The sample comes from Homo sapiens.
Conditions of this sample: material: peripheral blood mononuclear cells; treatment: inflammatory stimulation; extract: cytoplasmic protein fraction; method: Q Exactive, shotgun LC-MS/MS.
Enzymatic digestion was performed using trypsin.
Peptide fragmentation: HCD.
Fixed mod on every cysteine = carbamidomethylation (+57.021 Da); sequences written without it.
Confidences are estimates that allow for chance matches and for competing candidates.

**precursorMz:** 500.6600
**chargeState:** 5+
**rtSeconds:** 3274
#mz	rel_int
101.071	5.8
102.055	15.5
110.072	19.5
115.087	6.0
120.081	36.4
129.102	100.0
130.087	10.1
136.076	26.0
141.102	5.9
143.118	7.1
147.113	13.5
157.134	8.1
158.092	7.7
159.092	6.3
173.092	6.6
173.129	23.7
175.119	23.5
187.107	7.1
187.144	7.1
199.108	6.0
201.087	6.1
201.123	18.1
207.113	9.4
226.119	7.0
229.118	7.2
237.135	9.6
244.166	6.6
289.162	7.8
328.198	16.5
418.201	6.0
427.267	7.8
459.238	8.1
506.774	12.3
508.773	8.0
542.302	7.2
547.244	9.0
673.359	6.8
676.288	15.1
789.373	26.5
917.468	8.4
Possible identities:
  KGAAVDGGKLDVGN(deam)AEVKLEEENR: 90%
  KGAAVDGGKLDVGNAEVKLEEENR via the M+1 peak: 10%
A deamidated peptide is hard to tell from a heavier isotope of the unmodified one.
Modifications: deamidation on N14
Error: +0.9 ppm
Share of listed intensity explained: 38%
Bond coverage: 11 of 23
From protein: B-cell receptor-associated protein 31 (BCAP31, P51572)
Neutral mass: 2498.264 Da
Order not fixed by the main ion series: K1-A4, D6-D11, V12-E16
Assigned peaks (first sequence): 120.08 [b3-H2O++], 789.37 [y6], 175.12 [y1], 328.20 [b4], 102.06 [immonium E], 676.29 [y5], 506.77 [b11++], 547.24 [y4], 917.47 [y7], 459.24 [y7++], 508.77 [y8++], 427.27 [b5], 289.16 [y2], 158.09 [y1-NH3], 418.20 [y3]